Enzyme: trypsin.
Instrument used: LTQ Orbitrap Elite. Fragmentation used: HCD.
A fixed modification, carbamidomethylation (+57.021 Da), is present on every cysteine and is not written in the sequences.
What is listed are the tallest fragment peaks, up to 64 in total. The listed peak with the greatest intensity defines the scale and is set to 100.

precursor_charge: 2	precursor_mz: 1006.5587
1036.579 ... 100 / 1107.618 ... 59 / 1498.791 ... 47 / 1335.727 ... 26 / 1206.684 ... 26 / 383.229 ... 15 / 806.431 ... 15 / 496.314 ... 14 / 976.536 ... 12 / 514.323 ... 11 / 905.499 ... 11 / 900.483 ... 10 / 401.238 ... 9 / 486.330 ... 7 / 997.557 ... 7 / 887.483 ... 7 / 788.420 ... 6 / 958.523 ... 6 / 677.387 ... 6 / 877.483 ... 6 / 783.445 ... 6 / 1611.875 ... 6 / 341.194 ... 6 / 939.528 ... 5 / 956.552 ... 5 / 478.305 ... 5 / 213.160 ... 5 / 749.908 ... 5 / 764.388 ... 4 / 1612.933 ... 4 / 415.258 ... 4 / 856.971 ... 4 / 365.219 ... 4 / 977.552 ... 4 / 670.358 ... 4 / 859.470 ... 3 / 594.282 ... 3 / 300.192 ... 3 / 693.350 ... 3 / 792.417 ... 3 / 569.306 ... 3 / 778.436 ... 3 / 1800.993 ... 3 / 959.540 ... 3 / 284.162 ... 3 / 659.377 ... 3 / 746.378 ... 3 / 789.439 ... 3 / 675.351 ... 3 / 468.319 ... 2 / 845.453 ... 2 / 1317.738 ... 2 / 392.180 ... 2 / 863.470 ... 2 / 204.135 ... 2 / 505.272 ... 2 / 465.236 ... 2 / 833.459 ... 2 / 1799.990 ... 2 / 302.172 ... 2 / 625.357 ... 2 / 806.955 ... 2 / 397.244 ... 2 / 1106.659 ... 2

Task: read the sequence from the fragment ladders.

Precursor record: m/z 1006.5587 | charge 2+ | neutral mass 2011.103 Da.

y fragments, read from the C-terminus, starting with one water and one proton (19.018):
y2 204.135: +185.117 = a gap, perhaps G + K
y3 341.194: +137.059 = H
y(n) 569.306: +228.112 = a gap, perhaps D + L/I, or E + V, or M + P
y(n) 670.358: +101.052 = T
y(n) 939.528: +269.170 = a gap, perhaps L/I + R
y(n) 1036.579: +97.051 = P
y(n) 1107.618: +71.039 = A
y(n) 1206.684: +99.066 = V
y(n) 1335.727: +129.043 = E
y(n) 1498.791: +163.064 = Y
y(n) 1611.875: +113.084 = L/I
From the final y ion to the full peptide (MH+): 400.24 = a stretch that the mass alone does not identify

b ions, from the N-terminus, starting at a proton (1.007):
b2 213.160: +212.153 = a gap, perhaps L/I + V
b3 300.192: +87.032 = S
b4 401.238: +101.046 = T
b5 514.323: +113.085 = L/I
b6 677.387: +163.064 = Y
b7 806.431: +129.044 = E
b8 905.499: +99.068 = V
b9 976.536: +71.037 = A

From these steps alone: <212.153>STLYEVAP<269.170>T<228.112>H<185.117>. Leu and Ile weigh the same, so both are written L.

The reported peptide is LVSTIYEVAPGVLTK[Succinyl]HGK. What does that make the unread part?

- LV: calculated 212.152, observed 212.153
- GVL: calculated 269.174, observed 269.170
- K[Succinyl]: calculated 228.111, observed 228.112
- GK: calculated 185.116, observed 185.117
The peptide's calculated mass is 2011.099 Da.

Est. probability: 0.99
What each peak is:
204.135: y2
213.160: b2
284.162: internal-STI-18
300.192: b3
302.172: internal-STI
341.194: y3
383.229: b4-18
392.180: internal-YEV
401.238: b4
465.236: internal-STIY
486.330: a5
496.314: b5-18
514.323: b5
569.306: y4
659.377: b6-18
670.358: y5
677.387: b6
778.436: a7
788.420: b7-18
806.431: b7
856.971: y15^2
887.483: b8-18
900.483: y16^2
905.499: b8
939.528: y8
958.523: b9-18
976.536: b9
997.557: parent-18^2
1036.579: y9
1107.618: y10
1206.684: y11
1335.727: y12
1498.791: y13
1611.875: y14